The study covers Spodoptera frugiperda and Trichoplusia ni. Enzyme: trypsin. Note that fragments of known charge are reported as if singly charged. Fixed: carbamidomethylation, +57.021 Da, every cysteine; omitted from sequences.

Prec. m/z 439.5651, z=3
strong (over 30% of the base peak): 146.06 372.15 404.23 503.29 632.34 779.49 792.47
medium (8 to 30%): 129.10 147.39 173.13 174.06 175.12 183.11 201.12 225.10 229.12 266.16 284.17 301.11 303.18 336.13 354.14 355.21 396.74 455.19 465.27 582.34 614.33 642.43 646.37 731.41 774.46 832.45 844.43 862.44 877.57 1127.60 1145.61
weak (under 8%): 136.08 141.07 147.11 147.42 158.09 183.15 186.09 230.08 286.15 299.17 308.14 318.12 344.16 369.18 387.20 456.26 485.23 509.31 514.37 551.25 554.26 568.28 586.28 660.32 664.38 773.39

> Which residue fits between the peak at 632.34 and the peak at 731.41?
For a gap of 99.07, the match is valine (V), with residue mass 99.07.

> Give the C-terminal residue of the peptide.
Arginine, i.e. R.

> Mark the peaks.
{"175.12": "y1", "303.18": "y2", "404.23": "y3", "503.29": "y4", "632.34": "y5", "731.41": "y6", "832.45": "y7", "301.11": "b3", "372.15": "b4", "485.23": "b5", "158.09": "y1-NH3", "286.15": "y2-NH3", "387.20": "y3-NH3", "614.33": "y5-H2O", "354.14": "b4-H2O", "344.16": "a4", "299.17": "NAI internal"}

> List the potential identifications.
ADNAITVEVTQR - 99%

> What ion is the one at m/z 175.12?
What appears at m/z 175.12 is y1, namely the last residue (R), charge 1+.

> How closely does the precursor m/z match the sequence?
The m/z should be 439.5650 in theory, so the error is +0.2 ppm.

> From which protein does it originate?
E3 SUMO-protein ligase RanBP2-like (LOC113492734, A0A7E5VD10, Trichoplusia ni), residues 2725 to 2736.